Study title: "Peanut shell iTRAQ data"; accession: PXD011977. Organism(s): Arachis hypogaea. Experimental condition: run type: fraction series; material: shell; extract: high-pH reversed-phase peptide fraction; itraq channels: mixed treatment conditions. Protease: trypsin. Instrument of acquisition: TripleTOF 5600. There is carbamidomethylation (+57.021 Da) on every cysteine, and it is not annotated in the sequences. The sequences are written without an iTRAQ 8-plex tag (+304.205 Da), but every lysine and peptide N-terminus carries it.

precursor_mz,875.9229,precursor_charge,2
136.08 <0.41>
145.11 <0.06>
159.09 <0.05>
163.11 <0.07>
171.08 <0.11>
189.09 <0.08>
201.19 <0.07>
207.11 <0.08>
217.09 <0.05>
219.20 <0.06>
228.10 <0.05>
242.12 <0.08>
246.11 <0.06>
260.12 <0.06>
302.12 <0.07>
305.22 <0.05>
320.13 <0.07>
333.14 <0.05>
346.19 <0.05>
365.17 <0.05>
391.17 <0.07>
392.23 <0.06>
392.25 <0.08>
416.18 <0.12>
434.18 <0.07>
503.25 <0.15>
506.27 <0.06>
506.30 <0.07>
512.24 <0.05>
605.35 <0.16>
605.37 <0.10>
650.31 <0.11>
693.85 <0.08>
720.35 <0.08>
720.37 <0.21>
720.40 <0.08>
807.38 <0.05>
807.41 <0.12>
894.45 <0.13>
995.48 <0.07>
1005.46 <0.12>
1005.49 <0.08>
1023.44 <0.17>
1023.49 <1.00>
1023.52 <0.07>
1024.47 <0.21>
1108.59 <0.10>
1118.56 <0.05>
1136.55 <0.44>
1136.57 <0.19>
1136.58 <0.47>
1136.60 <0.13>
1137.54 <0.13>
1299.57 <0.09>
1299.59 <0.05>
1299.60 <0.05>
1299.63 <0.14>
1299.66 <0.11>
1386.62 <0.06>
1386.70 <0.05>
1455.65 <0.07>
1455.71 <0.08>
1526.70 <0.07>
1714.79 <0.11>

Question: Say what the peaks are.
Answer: 365.17 y4; 506.30 b2; 605.35 b3; 720.40 b4; 807.41 b5; 894.45 b6; 1023.49 b7; 1136.57 b8; 1299.63 b9; 189.09 y2-H2O; 260.12 y3-H2O; 434.18 y5-H2O; 1005.49 b7-H2O; 1118.56 b8-H2O; 1455.71 b11-H2O; 1526.70 b12-H2O; 228.10 internal SSA-H2O; 246.11 internal SSA; 333.14 internal SSAS

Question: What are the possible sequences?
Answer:
1. SNVDSSELYSSAST: 0.99